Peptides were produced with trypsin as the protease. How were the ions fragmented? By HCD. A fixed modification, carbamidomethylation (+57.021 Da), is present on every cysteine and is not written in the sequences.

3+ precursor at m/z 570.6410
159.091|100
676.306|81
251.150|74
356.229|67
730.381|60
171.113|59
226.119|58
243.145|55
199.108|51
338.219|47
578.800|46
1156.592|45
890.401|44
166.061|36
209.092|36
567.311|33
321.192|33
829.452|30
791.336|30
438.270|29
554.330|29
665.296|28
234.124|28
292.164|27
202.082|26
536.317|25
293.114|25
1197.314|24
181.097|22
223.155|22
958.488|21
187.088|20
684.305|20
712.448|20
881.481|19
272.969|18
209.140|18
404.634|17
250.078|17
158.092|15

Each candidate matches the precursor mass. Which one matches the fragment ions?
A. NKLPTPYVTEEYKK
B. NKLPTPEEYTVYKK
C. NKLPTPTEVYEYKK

C, which is NKLPTPTEVYEYKK. Matches (b and y ions) = 7 for A, 6 for B and 11 for C.

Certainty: 99%
Annotation:
b2-NH3	226.119
b2	243.145
b3-H2O	338.219
b3	356.229
y3	438.270
b5-H2O	536.317
b5	554.330
y4	567.311
y9++	578.800
y5	730.381
y6	829.452
b8	881.481
y7	958.488
y9	1156.592